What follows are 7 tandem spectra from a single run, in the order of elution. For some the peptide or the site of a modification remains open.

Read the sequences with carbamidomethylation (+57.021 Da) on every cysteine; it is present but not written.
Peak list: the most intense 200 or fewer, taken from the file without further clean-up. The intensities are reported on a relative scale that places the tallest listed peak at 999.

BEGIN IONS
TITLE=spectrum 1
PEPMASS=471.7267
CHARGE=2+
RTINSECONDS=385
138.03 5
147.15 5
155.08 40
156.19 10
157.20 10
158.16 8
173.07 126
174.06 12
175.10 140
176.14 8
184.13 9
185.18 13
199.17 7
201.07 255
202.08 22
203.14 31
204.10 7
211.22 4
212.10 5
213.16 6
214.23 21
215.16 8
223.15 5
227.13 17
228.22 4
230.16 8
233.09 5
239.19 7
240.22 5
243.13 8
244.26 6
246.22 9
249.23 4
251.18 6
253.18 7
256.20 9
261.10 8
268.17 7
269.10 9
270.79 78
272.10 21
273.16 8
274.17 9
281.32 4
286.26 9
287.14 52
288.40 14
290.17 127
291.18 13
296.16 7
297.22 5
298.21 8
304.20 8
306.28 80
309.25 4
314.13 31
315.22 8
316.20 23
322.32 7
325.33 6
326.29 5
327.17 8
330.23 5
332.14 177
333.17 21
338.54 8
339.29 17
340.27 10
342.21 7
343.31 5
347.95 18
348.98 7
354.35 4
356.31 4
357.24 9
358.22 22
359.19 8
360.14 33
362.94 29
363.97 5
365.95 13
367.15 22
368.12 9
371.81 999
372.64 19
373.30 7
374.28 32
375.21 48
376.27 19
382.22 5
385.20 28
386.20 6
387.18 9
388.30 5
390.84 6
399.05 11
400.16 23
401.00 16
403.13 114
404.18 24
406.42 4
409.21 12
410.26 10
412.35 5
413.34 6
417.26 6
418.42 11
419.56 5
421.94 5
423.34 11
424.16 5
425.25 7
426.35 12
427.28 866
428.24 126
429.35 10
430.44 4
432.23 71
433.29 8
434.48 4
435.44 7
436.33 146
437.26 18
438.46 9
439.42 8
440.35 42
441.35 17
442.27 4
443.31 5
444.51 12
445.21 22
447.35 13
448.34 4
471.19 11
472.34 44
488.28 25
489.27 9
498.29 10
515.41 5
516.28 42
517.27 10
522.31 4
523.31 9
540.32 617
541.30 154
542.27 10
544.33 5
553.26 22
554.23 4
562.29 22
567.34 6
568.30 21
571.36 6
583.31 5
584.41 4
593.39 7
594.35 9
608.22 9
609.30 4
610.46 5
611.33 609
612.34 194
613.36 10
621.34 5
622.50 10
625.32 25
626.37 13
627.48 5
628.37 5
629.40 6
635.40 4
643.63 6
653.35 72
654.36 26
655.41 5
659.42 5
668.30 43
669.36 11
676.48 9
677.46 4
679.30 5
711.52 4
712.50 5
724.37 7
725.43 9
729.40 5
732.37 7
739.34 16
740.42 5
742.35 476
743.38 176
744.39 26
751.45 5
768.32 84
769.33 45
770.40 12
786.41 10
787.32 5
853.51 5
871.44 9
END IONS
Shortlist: {"AEMALHDR": "99%"}
PTMs: none | Monoisotopic mass: 941.4389 Da | Mass error: -0.1 ppm
Interpreted peaks:
173.07 a2
175.10 y1
201.07 b2
270.79 y4²⁺
272.10 y2-H2O
290.17 y2
306.28 y5²⁺
314.13 b3-H2O
332.14 b3
371.81 y6²⁺
375.21 a4
385.20 b4-H2O
386.20 b4-H2O+i
403.13 b4
404.18 b4+i
427.28 y3
428.24 y3+i
436.33 y7²⁺
488.28 a5
516.28 b5
517.27 b5+i
540.32 y4
541.30 y4+i
611.33 y5
612.34 y5+i
625.32 a6
653.35 b6
654.36 b6+i
742.35 y6
743.38 y6+i
768.32 b7
769.33 b7+i

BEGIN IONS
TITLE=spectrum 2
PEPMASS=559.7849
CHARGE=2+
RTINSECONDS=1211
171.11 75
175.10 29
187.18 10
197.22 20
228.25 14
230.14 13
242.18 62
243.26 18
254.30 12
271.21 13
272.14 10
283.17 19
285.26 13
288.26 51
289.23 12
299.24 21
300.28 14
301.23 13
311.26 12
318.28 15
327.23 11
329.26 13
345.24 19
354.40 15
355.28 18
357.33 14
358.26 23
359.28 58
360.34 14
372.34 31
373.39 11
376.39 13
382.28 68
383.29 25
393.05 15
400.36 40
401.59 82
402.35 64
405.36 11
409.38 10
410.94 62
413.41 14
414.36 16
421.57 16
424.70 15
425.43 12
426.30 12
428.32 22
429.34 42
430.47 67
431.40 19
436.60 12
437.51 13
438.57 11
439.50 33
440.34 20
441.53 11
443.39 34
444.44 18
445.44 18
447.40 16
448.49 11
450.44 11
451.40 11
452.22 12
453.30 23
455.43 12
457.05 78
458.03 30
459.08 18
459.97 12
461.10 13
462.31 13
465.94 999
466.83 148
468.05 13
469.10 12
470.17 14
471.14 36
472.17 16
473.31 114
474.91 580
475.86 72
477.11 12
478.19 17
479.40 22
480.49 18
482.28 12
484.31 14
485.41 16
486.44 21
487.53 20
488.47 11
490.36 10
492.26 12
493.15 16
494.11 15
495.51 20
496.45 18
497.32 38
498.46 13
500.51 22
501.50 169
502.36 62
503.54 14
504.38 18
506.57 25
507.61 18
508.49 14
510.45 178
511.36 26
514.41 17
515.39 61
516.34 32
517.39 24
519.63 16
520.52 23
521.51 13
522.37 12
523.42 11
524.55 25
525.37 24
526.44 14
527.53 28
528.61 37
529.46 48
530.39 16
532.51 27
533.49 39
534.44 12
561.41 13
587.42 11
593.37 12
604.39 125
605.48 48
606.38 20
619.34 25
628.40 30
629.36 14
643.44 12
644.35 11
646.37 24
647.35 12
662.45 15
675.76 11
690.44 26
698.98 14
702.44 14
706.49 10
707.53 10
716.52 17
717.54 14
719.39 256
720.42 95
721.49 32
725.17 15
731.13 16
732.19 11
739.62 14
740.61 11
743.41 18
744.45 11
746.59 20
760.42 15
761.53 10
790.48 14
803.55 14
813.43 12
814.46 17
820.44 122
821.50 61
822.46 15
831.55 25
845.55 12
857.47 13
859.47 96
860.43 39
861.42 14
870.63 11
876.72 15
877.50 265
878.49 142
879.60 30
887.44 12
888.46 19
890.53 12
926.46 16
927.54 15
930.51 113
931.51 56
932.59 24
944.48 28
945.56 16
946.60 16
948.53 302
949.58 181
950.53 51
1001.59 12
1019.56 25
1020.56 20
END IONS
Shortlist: {"VAAGTDMNALR": "99%"}
PTMs: none | Monoisotopic mass: 1117.5550 Da | Mass error: +0.2 ppm
Interpreted peaks:
171.11 b2
175.10 y1
242.18 b3
288.26 y2
299.24 b4
359.28 y3
360.34 y3+i
382.28 b5-H2O
383.29 b5-H2O+i
400.36 b5
465.94 y9-H2O²⁺
473.31 y4
474.91 y9²⁺
497.32 b6-H2O
498.46 b6-H2O+i
501.50 y10-H2O²⁺
510.45 y10²⁺
515.39 b6
604.39 y5
605.48 y5+i
628.40 b7-H2O
629.36 b7-H2O+i
646.37 b7
647.35 b7+i
719.39 y6
720.42 y6+i
820.44 y7
821.50 y7+i
831.55 b9
859.47 y8-H2O
877.50 y8
878.49 y8+i
930.51 y9-H2O
944.48 b10
945.56 b10+i
948.53 y9
949.58 y9+i
1019.56 y10
1020.56 y10+i

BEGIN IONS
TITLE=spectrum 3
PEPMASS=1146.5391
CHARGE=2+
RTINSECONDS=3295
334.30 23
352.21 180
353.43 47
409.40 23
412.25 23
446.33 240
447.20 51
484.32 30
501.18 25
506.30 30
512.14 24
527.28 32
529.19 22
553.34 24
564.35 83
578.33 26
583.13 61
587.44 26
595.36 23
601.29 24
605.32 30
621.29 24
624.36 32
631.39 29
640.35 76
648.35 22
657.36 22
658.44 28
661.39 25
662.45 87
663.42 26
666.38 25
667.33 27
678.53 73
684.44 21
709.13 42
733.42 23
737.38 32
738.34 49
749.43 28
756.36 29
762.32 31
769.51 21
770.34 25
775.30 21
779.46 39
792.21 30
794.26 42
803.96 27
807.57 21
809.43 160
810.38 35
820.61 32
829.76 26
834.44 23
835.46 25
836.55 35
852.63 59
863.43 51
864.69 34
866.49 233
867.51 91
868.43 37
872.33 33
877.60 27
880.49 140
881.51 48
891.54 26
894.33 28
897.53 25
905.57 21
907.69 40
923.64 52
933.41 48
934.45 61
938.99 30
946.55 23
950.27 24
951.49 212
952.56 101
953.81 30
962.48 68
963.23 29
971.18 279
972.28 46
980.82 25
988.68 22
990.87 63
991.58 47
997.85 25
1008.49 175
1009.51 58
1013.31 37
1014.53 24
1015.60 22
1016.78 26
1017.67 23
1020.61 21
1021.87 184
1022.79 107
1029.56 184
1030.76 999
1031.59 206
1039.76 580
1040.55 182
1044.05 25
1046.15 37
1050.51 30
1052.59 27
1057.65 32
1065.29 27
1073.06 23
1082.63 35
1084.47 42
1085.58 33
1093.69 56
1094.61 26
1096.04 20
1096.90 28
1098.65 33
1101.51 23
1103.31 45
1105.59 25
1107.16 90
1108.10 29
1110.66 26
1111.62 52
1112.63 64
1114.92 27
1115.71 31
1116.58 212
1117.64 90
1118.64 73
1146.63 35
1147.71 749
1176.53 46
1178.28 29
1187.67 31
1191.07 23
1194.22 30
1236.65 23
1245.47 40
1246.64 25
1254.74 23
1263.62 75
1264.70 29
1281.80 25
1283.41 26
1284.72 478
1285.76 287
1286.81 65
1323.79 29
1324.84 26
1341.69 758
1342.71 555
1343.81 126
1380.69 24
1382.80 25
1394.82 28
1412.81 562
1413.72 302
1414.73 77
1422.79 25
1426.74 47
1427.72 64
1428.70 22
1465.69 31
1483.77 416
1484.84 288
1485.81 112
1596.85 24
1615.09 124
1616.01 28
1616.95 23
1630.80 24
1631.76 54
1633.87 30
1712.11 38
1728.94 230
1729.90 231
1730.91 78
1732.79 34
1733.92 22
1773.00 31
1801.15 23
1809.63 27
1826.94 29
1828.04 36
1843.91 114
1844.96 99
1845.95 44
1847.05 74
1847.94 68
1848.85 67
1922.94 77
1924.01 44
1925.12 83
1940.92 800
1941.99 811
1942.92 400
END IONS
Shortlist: {"TLHPDNMAAGPASYGFTDTLGR": "99%"}
PTMs: none | Monoisotopic mass: 2291.0641 Da | Mass error: -0.2 ppm
Interpreted peaks:
334.30 b3-H2O
352.21 b3
446.33 y4
447.20 y4+i
564.35 b5
661.39 b6-NH3
662.45 y6
663.42 y6+i
809.43 b7 or y7
863.43 b8-NH3
866.49 y8
867.51 y8+i
880.49 b8
881.51 b8+i
933.41 b9-H2O
934.45 b9-NH3
951.49 b9
952.56 b9+i
971.18 y19²⁺
991.58 b10-NH3
1008.49 b10
1009.51 b10+i
1029.56 y9
1030.76 y20-H2O²⁺ or b20²⁺
1039.76 y20²⁺
1105.59 b11
1116.58 y10
1117.64 y10+i
1176.53 b12
1187.67 y11
1263.62 b13
1264.70 b13+i
1284.72 y12
1285.76 y12+i
1341.69 y13
1342.71 y13+i
1412.81 y14
1413.72 y14+i
1426.74 b14
1483.77 y15
1484.84 y15+i
1630.80 b16
1728.94 y17
1729.90 y17+i
1843.91 y18
1844.96 y18+i
1922.94 y19-H2O
1924.01 y19-H2O+i
1940.92 y19
1941.99 y19+i

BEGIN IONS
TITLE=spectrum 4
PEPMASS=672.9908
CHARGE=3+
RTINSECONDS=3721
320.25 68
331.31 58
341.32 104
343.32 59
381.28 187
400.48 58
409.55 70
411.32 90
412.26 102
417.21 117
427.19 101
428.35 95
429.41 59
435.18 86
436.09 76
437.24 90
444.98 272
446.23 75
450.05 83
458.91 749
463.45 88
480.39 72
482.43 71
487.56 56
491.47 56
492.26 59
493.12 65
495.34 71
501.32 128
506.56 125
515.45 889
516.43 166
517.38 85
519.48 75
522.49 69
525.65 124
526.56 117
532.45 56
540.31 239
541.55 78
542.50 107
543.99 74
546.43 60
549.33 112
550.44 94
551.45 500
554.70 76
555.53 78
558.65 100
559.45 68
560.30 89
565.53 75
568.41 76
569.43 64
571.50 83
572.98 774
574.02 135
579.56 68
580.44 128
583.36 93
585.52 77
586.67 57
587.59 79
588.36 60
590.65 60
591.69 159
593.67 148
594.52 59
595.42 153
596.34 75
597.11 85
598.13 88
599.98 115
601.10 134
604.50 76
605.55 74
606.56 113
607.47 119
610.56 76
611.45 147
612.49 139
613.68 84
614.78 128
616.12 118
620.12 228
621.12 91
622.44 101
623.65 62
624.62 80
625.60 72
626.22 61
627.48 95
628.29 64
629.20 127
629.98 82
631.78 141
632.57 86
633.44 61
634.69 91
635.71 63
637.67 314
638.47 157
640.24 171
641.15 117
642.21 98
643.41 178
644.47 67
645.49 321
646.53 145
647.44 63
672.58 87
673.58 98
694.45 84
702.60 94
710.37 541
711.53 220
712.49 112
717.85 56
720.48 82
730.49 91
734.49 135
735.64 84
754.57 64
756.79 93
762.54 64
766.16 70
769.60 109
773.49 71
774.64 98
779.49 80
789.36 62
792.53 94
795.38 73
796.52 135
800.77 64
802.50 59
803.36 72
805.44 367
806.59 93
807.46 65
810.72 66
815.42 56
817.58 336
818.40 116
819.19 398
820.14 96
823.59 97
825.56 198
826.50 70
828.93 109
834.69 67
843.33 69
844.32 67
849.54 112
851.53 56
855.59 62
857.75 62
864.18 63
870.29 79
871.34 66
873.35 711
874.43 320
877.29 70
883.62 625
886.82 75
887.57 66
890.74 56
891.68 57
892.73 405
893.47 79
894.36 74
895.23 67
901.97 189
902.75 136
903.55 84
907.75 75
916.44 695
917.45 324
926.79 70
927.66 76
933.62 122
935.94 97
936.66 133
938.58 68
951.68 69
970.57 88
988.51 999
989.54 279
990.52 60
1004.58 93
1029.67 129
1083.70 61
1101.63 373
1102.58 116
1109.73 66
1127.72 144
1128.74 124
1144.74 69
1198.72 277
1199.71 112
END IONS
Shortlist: {"YRPVEGDVLDYDDVYAK": "99%"}
PTMs: none | Monoisotopic mass: 2015.9476 Da | Mass error: +1.5 ppm
Interpreted peaks:
320.25 b2
381.28 y3
417.21 b3
458.91 b8²⁺
480.39 y4
515.45 b9²⁺
551.45 y9²⁺
572.98 b10²⁺
595.42 y5
596.34 y5+i
601.10 y10²⁺
645.49 b5
646.53 b5+i
710.37 y6
711.53 y6+i
769.60 b13²⁺
817.58 b7
818.40 b7+i
819.19 b14²⁺
849.54 y15²⁺
873.35 y7
874.43 y7+i
916.44 b8
917.45 b8+i
988.51 y8
989.54 y8+i
1029.67 b9
1101.63 y9
1102.58 y9+i
1144.74 b10

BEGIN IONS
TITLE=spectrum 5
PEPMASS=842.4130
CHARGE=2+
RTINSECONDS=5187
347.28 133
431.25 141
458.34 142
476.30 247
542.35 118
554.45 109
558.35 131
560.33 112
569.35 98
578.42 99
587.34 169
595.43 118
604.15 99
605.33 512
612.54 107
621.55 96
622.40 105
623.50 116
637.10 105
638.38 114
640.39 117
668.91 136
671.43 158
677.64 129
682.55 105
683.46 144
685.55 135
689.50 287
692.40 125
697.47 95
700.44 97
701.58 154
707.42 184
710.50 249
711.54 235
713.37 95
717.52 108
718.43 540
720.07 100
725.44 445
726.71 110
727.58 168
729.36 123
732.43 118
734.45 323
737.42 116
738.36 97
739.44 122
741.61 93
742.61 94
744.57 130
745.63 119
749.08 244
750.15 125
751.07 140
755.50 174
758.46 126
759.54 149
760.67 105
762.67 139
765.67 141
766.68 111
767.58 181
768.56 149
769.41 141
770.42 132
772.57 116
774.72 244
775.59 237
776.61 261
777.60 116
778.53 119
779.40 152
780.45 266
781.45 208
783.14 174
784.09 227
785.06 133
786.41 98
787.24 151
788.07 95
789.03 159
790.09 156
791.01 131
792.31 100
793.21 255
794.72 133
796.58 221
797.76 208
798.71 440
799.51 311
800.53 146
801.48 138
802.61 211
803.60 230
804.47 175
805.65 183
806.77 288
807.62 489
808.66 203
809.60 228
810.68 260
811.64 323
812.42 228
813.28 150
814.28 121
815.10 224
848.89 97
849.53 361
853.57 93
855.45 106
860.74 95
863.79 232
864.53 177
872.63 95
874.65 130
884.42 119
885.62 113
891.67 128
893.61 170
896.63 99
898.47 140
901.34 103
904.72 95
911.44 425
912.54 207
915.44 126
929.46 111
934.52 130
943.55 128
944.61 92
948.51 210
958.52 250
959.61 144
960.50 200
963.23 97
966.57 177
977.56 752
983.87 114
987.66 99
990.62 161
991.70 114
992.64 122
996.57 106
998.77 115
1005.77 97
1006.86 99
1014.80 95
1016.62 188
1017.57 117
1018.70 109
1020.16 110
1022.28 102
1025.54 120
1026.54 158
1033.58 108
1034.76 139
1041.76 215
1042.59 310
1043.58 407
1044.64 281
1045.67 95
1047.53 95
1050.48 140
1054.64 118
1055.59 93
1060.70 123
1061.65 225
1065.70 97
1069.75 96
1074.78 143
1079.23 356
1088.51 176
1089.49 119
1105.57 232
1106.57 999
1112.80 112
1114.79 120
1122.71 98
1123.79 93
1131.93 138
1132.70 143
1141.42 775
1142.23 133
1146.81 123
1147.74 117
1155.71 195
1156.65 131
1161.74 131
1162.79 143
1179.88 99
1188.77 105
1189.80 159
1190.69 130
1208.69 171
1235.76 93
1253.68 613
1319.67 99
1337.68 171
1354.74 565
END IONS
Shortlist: {"SELTFEQMLEESIK": "50%", "SELTFEQMLEESLK": "50%"}
Interpreted peaks under the best match:
347.28 y3
431.25 b4
476.30 y4
560.33 b5-H2O
578.42 b5
605.33 y5
707.42 b6
718.43 y6
734.45 y12²⁺
849.53 y7
977.56 y8
1106.57 y9
1208.69 b10
1253.68 y10
1319.67 b11-H2O
1337.68 b11
1354.74 y11

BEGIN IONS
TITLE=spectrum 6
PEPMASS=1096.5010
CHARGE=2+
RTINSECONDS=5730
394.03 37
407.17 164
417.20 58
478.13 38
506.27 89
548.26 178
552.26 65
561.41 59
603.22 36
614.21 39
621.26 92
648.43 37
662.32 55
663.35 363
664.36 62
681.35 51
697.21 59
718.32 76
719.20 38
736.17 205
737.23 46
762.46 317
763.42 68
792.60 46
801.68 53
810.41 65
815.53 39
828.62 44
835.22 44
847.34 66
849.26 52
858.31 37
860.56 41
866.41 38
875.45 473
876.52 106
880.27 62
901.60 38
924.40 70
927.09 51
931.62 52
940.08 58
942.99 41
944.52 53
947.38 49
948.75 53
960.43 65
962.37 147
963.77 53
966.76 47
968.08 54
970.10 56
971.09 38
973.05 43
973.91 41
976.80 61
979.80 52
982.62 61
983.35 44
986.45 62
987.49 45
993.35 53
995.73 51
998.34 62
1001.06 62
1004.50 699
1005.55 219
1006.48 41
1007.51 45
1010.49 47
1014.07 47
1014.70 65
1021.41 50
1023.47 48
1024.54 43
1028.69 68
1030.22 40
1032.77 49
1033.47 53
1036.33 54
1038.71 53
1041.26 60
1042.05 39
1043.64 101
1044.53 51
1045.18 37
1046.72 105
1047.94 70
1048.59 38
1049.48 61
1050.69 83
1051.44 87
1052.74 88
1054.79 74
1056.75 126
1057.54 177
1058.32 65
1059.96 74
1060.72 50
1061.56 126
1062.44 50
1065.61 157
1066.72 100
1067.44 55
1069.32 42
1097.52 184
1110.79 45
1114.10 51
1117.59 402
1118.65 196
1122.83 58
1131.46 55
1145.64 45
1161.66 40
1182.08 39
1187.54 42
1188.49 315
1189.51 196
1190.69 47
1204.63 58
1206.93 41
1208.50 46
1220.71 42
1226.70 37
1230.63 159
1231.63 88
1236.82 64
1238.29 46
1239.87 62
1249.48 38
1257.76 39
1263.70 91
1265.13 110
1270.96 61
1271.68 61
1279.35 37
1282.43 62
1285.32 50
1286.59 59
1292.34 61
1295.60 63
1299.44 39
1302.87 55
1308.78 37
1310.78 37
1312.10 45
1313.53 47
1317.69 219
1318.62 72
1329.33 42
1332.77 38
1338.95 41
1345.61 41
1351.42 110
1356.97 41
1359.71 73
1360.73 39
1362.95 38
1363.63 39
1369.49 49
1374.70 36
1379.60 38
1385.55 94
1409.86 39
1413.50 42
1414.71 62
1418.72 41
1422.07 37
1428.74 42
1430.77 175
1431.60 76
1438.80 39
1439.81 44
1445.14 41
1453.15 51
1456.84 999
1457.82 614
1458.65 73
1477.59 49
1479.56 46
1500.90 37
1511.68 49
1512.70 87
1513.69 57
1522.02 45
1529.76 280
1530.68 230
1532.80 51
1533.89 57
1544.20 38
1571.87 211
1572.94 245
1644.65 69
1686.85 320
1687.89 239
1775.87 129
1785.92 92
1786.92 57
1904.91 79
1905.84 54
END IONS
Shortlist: {"CDMVDDPELLELVDMEIR": "99%"}
PTMs: only the fixed ones | Monoisotopic mass: 2190.9847 Da | Mass error: +1.3 ppm
Interpreted peaks:
407.17 b3
417.20 y3
506.27 b4
548.26 y4
603.22 b5-H2O
621.26 b5
663.35 y5
664.36 y5+i
718.32 b6-H2O
719.20 b6-H2O+i
736.17 b6
737.23 b6+i
762.46 y6
763.42 y6+i
875.45 y7
876.52 y7+i
962.37 b8
1004.50 y8
1005.55 y8+i
1117.59 y9
1118.65 y9+i
1188.49 b10
1189.51 b10+i
1230.63 y10
1231.63 y10+i
1317.69 b11
1318.62 b11+i
1359.71 y11
1360.73 y11+i
1430.77 b12
1431.60 b12+i
1438.80 y12-H2O
1439.81 y12-NH3
1456.84 y12
1457.82 y12+i
1511.68 b13-H2O
1529.76 b13
1530.68 b13+i
1571.87 y13
1572.94 y13+i
1644.65 b14
1686.85 y14
1687.89 y14+i
1775.87 b15
1785.92 y15
1786.92 y15+i
1904.91 b16
1905.84 b16+i

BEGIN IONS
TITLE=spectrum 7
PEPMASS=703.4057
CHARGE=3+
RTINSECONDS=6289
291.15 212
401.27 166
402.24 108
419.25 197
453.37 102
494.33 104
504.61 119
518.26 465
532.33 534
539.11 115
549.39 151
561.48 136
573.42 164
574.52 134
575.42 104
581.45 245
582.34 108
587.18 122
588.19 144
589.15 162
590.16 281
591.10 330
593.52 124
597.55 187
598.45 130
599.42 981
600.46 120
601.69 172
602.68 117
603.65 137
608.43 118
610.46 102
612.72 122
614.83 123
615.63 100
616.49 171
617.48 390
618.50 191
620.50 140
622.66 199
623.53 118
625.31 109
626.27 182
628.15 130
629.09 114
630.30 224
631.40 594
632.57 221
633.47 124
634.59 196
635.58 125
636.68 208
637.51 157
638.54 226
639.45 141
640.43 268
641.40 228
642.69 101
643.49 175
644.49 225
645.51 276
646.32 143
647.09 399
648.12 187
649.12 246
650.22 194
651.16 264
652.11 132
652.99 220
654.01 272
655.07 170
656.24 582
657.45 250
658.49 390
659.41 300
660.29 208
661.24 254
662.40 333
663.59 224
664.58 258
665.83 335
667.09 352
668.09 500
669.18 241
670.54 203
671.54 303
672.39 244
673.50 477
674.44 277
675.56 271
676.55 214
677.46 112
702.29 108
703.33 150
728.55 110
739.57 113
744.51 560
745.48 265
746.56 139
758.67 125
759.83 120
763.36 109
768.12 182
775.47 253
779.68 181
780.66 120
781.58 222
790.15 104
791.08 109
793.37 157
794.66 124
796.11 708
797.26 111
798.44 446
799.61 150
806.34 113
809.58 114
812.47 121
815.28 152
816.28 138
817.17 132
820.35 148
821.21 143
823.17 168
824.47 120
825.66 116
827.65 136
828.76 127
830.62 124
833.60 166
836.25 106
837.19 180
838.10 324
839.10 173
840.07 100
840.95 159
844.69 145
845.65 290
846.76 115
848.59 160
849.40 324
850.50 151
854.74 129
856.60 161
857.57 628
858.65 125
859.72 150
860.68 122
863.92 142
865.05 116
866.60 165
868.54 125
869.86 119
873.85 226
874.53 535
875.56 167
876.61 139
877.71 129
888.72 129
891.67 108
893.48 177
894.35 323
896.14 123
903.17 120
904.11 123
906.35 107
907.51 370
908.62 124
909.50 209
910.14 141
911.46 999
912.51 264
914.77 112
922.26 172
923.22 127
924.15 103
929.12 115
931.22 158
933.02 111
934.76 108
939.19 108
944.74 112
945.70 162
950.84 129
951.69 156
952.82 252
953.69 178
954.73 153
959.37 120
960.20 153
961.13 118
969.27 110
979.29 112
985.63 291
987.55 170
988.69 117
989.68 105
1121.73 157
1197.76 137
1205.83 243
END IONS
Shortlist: {"ISNIQELLPILEQVVQSGK": "99%"}
PTMs: none | Monoisotopic mass: 2107.1889 Da | Mass error: +3.0 ppm
Interpreted peaks:
291.15 y3
419.25 y4
518.26 y5
599.42 y11²⁺
617.48 y6
618.50 y6+i
656.24 y12²⁺
673.50 b12-H2O²⁺
796.11 b14²⁺
798.44 b7
799.61 b7+i
874.53 y8
875.56 y8+i
911.46 b8
912.51 b8+i
987.55 y9
988.69 y9+i
1121.73 b10
1197.76 y11

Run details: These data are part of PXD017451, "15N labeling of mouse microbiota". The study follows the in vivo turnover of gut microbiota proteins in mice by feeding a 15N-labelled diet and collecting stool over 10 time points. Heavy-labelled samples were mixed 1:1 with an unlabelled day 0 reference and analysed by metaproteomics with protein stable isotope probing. Experimental condition: organism: Mus musculus gut microbiota; material: stool; treatment: 15N-labelled diet; mixture: labelled sample plus unlabelled day 0 reference. The protease here was trypsin. MS instrument: LTQ Orbitrap Elite | fragmentation: CID. MS2 resolution: low (0.5 m/z tolerance).